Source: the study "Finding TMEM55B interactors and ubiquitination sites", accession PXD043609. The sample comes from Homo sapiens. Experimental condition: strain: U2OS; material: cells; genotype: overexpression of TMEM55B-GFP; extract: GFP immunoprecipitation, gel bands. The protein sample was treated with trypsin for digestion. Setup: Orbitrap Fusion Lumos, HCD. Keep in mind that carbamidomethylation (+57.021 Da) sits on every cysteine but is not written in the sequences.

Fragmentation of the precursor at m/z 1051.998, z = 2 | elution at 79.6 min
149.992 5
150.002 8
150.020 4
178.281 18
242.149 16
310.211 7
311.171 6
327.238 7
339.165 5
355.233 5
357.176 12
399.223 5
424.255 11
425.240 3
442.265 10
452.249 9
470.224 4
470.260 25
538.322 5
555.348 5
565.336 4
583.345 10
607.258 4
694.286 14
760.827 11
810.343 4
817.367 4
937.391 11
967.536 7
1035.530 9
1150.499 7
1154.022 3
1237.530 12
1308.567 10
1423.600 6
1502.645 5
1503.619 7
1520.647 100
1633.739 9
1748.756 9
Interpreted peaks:
607.26: y5
694.29: y6
937.39: y8
1150.50: y10
1237.53: y11
1308.57: y12
1423.60: y13
1520.65: y14
760.83: y14^2
1633.74: y15
817.37: y15^2
1748.76: y16
242.15: b3
355.23: b4
470.26: b5
583.35: b6
1502.65: y14-H2O
1503.62: y14-NH3
452.25: b5-H2O
565.34: b6-H2O
327.24: a4
442.27: a5
555.35: a6
399.22: int. GLLD
470.22: int. PDASV
Peptide matches:
1. AGLLDLPDASVNGWSSDEEK (99%)
Modified residues: none | Calculated monoisotopic mass: 2101.9804 Da | Intensity explained: 74% | Bonds covered: 11 of 19 | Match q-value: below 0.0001 | Protein match: V-type proton ATPase 116 kDa subunit a 3 (TCIRG1, Q13488) | Position in protein: 676-695 | Taxon: Homo sapiens | Precursor neutral mass: 2101.981 Da | Stretches of unproven order: A1-L3, V11-N12, G13-W14, S16-K20